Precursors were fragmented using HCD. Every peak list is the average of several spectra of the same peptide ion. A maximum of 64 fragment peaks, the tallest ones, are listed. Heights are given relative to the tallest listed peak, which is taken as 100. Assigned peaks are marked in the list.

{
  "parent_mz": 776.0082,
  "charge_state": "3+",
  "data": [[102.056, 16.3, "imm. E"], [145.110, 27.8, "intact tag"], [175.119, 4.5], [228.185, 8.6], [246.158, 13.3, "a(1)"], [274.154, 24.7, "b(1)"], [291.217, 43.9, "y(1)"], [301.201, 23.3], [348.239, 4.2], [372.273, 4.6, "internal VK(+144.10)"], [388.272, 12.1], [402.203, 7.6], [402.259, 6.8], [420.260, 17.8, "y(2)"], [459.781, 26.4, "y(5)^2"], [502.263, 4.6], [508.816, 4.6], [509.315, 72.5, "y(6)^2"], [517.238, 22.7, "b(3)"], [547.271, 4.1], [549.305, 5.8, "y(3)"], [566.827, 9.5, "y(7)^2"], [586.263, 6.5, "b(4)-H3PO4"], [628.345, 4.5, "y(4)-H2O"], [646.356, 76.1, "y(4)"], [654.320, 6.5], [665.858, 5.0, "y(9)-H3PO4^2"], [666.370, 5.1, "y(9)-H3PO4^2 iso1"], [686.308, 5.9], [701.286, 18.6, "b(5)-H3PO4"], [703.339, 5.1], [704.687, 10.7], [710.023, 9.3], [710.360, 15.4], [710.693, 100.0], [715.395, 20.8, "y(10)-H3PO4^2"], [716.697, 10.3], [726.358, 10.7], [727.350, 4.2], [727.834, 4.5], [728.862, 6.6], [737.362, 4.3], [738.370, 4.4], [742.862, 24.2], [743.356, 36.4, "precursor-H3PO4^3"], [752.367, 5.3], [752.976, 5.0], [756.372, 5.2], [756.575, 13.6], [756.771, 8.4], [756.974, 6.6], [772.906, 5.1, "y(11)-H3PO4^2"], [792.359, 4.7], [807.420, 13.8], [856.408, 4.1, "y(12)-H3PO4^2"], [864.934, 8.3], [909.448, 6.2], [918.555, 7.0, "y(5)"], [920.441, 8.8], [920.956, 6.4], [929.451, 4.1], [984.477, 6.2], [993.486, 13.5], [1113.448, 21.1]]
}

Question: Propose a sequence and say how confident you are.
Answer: (+144.10)-EQDS(+79.97)DVS(+79.97)EDVK(+144.10)PEEK(+144.10)
Posterior probability: 99%

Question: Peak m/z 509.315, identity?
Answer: You are looking at y(6)^2 at m/z 509.315, which corresponds to the last 6 residues (VKPEEK), charge 2+.